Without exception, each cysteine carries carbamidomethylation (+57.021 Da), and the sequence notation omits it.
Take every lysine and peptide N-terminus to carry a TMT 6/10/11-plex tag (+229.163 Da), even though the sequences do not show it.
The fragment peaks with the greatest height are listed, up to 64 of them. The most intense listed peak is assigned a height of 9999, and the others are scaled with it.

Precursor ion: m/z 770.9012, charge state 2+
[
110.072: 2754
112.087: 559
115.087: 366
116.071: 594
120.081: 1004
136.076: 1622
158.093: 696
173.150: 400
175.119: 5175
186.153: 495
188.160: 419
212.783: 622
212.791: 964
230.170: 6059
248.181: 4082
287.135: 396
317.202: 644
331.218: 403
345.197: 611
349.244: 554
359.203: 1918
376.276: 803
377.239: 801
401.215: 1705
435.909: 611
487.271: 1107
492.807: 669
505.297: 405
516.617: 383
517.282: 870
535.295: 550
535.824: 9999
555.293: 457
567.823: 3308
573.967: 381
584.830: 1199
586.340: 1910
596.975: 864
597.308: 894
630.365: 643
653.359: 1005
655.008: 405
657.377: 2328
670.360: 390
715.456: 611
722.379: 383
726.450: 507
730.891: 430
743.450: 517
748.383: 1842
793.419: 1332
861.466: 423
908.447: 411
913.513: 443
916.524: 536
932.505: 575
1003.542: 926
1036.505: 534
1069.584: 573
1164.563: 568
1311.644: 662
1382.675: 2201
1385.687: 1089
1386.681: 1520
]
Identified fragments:
mz,ion
112.087,imm(R-NH3)
120.081,imm(F)
136.076,imm(Y)
158.093,y1-NH3
175.119,y1
230.170,intact tag
287.135,y2-NH3
349.244,a1
377.239,b1
505.297,b2
748.383,b4
793.419,y7
861.466,b5
908.447,y8
932.505,b6
1003.542,b7
1036.505,y9
1164.563,y10
Assignment: FQQDLAAYAER
Conf.: 99%
Theoretical neutral mass: 1539.7884 Da
Error: -0.4 ppm
Bonds covered: 8 of 10
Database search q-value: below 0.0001
Protein match: thioredoxin-dependent peroxiredoxin (Synpcc7942_0642, Q31QJ5)
Taxon: Synechococcus elongatus
Stretches of unproven order: Y8-E10

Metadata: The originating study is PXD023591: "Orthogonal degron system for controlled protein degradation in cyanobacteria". Organism(s): Synechococcus elongatus PCC 7942 = FACHB-805. Recorded for this sample: strain: PCC 7942; method: TMT labelling, nanoLC-MS/MS Q Exactive HF-X, HCD DDA; mixed conditions: uninduced, 2 h induced, 4 h induced degron system (3 replicates each). The protein sample was treated with trypsin for digestion.